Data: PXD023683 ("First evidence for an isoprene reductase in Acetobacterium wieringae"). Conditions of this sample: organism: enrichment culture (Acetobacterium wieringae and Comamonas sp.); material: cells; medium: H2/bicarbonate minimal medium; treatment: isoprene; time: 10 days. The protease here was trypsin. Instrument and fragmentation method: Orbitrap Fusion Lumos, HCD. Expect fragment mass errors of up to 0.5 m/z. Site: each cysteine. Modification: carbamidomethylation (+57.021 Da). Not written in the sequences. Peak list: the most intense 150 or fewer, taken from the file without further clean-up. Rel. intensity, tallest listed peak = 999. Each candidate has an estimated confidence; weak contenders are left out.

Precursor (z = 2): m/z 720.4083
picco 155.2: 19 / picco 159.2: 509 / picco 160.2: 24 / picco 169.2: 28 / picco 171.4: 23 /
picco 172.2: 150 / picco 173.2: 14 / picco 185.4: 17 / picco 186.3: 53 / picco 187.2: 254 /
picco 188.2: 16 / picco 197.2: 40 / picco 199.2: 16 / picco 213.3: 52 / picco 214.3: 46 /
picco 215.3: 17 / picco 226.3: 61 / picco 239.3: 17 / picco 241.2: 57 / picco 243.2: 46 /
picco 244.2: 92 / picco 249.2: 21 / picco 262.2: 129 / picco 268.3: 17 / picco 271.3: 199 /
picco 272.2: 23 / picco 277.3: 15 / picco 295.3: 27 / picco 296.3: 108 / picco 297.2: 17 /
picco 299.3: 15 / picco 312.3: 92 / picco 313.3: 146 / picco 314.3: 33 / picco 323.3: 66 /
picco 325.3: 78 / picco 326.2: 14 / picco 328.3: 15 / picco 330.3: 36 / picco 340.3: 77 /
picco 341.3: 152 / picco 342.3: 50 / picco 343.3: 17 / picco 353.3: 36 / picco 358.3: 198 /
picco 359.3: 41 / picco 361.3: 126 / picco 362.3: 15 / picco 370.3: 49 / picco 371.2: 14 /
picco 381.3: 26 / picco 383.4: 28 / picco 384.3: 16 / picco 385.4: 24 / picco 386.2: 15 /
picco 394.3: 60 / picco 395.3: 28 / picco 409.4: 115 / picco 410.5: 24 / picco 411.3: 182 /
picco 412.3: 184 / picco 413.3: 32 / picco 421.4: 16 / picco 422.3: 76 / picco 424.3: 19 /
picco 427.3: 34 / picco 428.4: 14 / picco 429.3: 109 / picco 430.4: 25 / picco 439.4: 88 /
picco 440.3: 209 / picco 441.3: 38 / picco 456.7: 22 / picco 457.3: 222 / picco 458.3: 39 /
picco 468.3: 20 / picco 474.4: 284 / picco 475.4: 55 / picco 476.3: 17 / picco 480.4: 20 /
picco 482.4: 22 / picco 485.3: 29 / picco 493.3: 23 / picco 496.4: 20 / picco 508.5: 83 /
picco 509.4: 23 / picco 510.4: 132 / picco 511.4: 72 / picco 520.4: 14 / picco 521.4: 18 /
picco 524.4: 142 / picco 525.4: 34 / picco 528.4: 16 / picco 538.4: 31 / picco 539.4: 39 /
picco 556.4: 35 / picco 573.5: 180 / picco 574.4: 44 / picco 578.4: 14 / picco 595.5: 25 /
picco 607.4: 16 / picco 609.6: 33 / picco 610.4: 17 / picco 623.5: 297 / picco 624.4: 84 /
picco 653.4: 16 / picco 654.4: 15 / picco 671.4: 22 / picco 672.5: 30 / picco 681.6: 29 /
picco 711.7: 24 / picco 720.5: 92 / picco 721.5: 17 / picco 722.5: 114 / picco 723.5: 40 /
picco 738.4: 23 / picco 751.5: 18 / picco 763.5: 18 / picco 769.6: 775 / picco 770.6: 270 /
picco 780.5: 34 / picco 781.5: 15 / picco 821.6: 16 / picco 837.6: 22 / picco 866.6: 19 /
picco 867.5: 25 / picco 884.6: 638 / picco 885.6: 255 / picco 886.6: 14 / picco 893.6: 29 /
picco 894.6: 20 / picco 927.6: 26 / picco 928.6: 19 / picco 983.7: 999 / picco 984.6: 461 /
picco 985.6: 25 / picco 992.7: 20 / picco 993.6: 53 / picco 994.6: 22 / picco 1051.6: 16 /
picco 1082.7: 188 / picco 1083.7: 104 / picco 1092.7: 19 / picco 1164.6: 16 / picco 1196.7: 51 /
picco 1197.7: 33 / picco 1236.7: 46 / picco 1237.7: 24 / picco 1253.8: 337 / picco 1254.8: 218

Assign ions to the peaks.
262.2 y_2 +DK
361.3 y_3 +V
474.4 y_4 +L
573.5 y_5 +V
672.5 y_6 +V
769.6 y_7 +P
884.6 y_8 +D
983.7 y_9 +V
1082.7 y_10 +V
1196.7 y_11 +N
1253.8 y_12 +G
187.2 b_2 +SV
244.2 b_3 +G
358.3 b_4 +N
457.3 b_5 +V
671.4 b_7 +VD
867.5 b_9 +PV
169.2 b_2-H2O
226.3 b_3-H2O
340.3 b_4-H2O
341.3 b_4-NH3
439.4 b_5-H2O
440.3 b_5-NH3
538.4 b_6-H2O
539.4 b_6-NH3
159.2 a_2
330.3 a_4
429.3 a_5
359.3 b_4 M+1
362.3 y_3 M+1
441.3 b_5-NH3 M+1
458.3 b_5 M+1
475.4 y_4 M+1
574.4 y_5 M+1
770.6 y_7 M+1
885.6 y_8 M+1
984.6 y_9 M+1
1083.7 y_10 M+1
1197.7 y_11 M+1
1254.8 y_12 M+1

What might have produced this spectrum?
SVGNVVDPVVLVDK
Reliability: 99%
Other possibilities: none in contention

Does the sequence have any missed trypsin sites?
The peptide contains none.